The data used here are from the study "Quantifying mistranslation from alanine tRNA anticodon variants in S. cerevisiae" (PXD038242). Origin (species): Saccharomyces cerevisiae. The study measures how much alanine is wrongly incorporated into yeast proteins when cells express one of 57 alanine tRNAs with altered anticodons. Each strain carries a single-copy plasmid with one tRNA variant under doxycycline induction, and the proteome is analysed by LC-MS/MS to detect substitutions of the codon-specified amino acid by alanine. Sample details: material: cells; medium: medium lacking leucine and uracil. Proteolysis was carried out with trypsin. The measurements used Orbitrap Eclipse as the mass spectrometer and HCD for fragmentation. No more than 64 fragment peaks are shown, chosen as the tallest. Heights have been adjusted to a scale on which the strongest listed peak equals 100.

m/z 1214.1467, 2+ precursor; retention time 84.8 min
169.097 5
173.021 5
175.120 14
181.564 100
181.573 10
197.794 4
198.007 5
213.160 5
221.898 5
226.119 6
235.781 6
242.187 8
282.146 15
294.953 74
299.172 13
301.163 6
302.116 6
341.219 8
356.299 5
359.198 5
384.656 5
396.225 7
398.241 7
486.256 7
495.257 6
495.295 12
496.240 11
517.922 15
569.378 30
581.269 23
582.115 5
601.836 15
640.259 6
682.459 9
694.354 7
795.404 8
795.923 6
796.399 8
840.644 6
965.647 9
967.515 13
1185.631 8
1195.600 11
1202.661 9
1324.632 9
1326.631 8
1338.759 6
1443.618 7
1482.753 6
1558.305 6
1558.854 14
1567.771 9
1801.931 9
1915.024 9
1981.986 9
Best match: QK(+42.01)VDLNEGYEEDK(+42.01)LLPLALR [0.85] or anything else [0.15]
PTMs: acetylation on K2 and acetylation on K13
Formula: C108H175N27O36
Calculated monoisotopic mass: 2426.2693 Da
Precursor mass error: +3.9 ppm
Bonds covered: 10 of 19
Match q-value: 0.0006
From protein: Essential for maintenance of the cell wall protein 1 (EMW1, P42842)
Location: 358-377
Order not shown by the fragments: Q1-K2, N6-E7, G8-Y9, E10-D12, K13-L14, P16-L19
Identified fragments:
- y1, 175.120
- y5, 569.378
- y6, 682.459
- y8, 965.647
- y11, 1338.759
- y13, 1558.854
- y15, 1801.931
- y16, 1915.024
- b2, 299.172
- b3, 398.241
- b2-NH3, 282.146
- b4-H2O, 495.257
- b4-NH3, 496.240